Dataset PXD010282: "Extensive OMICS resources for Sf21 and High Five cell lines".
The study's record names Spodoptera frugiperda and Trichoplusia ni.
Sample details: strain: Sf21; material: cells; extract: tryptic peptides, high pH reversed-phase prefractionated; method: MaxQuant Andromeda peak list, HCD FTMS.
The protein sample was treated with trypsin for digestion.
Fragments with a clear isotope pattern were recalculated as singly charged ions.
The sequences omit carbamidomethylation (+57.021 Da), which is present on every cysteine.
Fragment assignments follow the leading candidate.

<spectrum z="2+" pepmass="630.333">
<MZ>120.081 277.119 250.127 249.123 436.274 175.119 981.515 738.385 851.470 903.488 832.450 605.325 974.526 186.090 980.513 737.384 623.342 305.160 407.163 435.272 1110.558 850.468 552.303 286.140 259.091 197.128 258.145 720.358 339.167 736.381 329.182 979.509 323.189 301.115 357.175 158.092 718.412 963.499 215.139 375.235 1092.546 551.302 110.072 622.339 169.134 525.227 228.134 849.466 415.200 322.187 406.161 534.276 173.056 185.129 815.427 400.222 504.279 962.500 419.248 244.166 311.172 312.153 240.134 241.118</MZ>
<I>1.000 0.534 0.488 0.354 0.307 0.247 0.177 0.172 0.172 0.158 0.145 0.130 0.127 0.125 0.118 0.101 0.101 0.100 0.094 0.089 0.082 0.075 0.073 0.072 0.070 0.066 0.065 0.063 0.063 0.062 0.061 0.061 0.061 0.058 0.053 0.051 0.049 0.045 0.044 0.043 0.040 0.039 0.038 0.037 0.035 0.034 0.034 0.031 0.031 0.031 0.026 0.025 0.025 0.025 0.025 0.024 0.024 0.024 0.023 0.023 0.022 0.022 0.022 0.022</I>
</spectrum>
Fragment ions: 158.09 [y(1)-NH3]; 173.06 [b(2)]; 175.12 [y(1)]; 258.15 [a(3)]; 286.14 [b(3)]; 329.18 [a(4)]; 339.17 [b(4)-H2O]; 357.18 [b(4)]; 375.24 [y(3)]; 400.22 [int(ANIT)]; 504.28 [y(4)]; 525.23 [b(6)-NH3]; 605.33 [y(5)]; 718.41 [y(6)]; 738.39 [b(8)-H2O]; 815.43 [y(7)-NH3]; 832.45 [y(7)]; 903.49 [y(8)]; 974.53 [y(9)]
Potential peptides:
#1 N(deam)GLAANITESLR (prob. 0.98)
Modifications: deamidation on N1 | Elemental formula: C52H90N16O20 | Matched intensity: 24% | Bonds covered: 9 of 11 | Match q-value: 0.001